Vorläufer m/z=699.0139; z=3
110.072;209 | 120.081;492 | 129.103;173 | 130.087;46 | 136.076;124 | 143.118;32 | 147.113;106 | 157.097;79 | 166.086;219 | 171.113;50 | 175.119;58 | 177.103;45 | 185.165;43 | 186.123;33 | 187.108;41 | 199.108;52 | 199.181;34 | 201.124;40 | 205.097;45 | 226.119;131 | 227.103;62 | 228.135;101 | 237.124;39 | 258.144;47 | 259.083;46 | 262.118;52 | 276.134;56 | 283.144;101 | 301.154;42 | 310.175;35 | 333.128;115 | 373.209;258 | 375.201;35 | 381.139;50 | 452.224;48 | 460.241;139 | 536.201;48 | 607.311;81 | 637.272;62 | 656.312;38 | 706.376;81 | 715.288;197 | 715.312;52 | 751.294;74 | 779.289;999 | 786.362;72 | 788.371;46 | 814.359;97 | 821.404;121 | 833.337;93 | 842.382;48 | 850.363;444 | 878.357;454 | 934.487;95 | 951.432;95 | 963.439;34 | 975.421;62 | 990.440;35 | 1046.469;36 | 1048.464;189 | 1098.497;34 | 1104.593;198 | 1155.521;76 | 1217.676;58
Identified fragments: [(110.072, "immonium H"), (120.081, "immonium F"), (129.103, "y1-H2O"), (130.087, "y1-NH3"), (143.118, "internal IG-CO"), (147.113, "y1"), (171.113, "internal IG"), (187.108, "y3 2+"), (199.108, "internal PE-CO"), (227.103, "internal PE"), (258.144, "y2-H2O"), (333.128, "b5 2+"), (373.209, "y3"), (460.241, "y4"), (536.201, "b4"), (607.311, "y5"), (706.376, "y6"), (715.288, "b6-CH4SO"), (751.294, "a6"), (779.289, "b6"), (814.359, "b7-CH4SO"), (821.404, "y7"), (850.363, "a7"), (878.357, "b7"), (934.487, "y8"), (1048.464, "b9"), (1104.593, "y10"), (1217.676, "y11")]
Possible peptides:
- HM[+15.9949]NHENVIGLLDVFSPEK	99%
Mods: oxidation on M2; Chemical formula: C92H143N25O29S; Calculated mass: 2094.0204 Da; Mass error: -0.3 ppm; Share of listed intensity explained: 69%; Cleavages seen: 13 of 17; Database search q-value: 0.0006; Measured neutral mass: 2094.020 Da

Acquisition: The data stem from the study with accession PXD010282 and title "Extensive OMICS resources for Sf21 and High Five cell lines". Organisms in this study: Spodoptera frugiperda and Trichoplusia ni. Sample conditions: strain: Sf21; material: cells; extract: tryptic peptides, high pH reversed-phase prefractionated; method: MaxQuant Andromeda peak list, HCD FTMS. The peptides result from digestion with trypsin. Where isotope peaks gave a fragment's charge, it was converted to its singly charged m/z.